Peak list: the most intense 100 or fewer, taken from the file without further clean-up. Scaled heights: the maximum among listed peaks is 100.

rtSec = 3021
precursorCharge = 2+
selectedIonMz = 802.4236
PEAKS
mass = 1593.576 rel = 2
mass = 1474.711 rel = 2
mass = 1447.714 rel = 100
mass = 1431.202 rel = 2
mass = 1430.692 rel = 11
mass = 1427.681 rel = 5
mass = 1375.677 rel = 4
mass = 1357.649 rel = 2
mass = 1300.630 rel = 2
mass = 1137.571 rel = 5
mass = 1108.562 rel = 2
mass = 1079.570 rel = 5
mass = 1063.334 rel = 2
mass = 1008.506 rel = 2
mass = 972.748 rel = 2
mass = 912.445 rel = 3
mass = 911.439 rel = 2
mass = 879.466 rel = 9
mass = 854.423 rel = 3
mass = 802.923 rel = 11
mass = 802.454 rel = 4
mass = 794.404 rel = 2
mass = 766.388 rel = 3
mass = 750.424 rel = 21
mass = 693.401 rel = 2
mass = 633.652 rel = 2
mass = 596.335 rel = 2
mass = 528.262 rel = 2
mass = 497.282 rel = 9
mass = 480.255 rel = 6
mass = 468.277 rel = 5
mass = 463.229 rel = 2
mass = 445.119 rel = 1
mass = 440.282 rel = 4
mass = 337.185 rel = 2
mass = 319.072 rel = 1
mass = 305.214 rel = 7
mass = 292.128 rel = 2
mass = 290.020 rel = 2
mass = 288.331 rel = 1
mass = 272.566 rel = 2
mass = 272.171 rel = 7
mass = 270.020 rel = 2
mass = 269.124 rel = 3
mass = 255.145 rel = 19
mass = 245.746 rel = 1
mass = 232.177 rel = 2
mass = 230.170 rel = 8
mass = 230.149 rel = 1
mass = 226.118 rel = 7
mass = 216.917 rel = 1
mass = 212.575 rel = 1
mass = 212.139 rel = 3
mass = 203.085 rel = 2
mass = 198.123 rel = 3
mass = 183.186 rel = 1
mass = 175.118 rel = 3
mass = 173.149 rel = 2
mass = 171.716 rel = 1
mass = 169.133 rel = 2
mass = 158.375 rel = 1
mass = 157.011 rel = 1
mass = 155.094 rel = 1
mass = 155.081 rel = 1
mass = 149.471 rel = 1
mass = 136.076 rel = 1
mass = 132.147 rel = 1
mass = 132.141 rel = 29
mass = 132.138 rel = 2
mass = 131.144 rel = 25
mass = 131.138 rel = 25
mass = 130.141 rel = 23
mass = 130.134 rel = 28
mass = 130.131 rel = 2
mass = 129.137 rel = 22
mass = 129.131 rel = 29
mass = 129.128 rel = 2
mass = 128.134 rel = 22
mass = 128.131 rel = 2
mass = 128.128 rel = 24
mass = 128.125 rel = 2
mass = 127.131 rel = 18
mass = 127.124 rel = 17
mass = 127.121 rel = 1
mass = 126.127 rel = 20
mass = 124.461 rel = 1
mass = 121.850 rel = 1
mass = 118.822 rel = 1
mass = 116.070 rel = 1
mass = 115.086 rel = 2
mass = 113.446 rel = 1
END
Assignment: [+304.2071]-YQEEGPVPQPR
Posterior probability: 99%
Mods: a TMTpro tag on the N-terminus; Molecular formula: C65[13C]7H111N17[15N]2O22; Explained intensity: 63%; Neutral mass: 1602.833 Da
Ions assigned:
129.131 → reporter
132.141 → reporter
130.134 → reporter
131.138 → reporter
131.144 → reporter
128.128 → reporter
130.141 → reporter
128.134 → reporter
129.137 → reporter
750.424 → y7
126.127 → reporter
255.145 → y2-NH3
127.131 → reporter
127.124 → reporter
879.466 → y8
497.282 → y4
305.214 → cleaved tag
272.171 → y2
480.255 → y4-NH3
468.277 → b1
440.282 → a1
175.118 → y1
854.423 → b4
693.401 → y6
132.138 → reporter
596.335 → b2
128.131 → reporter
911.439 → b5
129.128 → reporter
130.131 → reporter
128.125 → reporter
136.076 → Imm-Y
132.147 → reporter
127.121 → reporter

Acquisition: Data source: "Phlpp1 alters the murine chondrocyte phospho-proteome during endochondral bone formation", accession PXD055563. Derived from Mus musculus. Sample details: material: chondrocytes; extract: total protein (unenriched); fraction: 03. The enzyme used for digestion was trypsin. Recorded on Orbitrap Fusion Lumos.